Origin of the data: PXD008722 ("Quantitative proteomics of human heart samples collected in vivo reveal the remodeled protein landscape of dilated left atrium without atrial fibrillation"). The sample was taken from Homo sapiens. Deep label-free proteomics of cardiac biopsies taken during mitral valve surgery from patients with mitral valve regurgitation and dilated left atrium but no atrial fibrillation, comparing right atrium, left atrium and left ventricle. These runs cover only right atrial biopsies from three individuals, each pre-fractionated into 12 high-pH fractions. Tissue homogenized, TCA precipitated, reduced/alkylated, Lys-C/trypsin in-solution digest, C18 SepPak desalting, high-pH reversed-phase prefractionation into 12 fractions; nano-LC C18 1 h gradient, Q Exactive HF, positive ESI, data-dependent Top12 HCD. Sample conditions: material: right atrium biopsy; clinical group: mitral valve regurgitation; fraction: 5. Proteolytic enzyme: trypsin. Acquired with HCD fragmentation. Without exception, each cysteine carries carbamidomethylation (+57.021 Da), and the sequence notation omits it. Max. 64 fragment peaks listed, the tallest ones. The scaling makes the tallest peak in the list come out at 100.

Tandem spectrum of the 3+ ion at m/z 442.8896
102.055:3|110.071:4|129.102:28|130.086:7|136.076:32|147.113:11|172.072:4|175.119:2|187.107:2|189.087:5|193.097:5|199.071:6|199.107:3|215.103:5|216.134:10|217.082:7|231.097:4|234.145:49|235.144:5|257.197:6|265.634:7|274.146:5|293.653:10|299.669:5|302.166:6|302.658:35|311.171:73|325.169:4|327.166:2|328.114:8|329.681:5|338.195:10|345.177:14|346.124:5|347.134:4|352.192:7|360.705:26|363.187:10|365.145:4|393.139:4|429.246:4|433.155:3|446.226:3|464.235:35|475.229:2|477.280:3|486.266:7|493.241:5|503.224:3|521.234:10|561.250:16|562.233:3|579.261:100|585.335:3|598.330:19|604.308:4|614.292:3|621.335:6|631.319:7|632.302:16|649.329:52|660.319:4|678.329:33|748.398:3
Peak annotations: 147.113 (y1 +K), 234.145 (y2 +S), 363.187 (y3 +E), 464.235 (y4 +T), 579.261 (y5 +D), 678.329 (y6 +V), 257.197 (b2 +KK), 129.102 (b2 2+), 429.246 (b4 +GD), 486.266 (b5 +G), 649.329 (b6 +Y), 325.169 (b6 2+), 748.398 (b7 +V), 130.086 (y1-NH3), 216.134 (y2-H2O), 345.177 (y3-H2O), 446.226 (y4-H2O), 561.250 (y5-H2O), 562.233 (y5-NH3), 660.319 (y6-H2O), 631.319 (b6-H2O), 632.302 (b6-NH3), 621.335 (a6), 187.107 (int VD-CO), 189.087 (int DT-CO), 199.071 (int DT-H2O), 215.103 (int VD), 217.082 (int DT), 231.097 (int TE), 328.114 (int DTE-H2O), 346.124 (int DTE), 393.139 (int GDGY), 433.155 (int DTES), 102.055 (imm(E)), 136.076 (imm(Y))
ID: KKGDGYVDTESK
Probability: 99%
Other contenders: none in contention
Formula: C56H91N15O22 | Theoretical neutral mass: 1325.6463 Da | Precursor mass error: +0.5 ppm | Cleavages seen: 9 of 11 | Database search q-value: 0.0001 | Residues the ladder does not order: G3-D4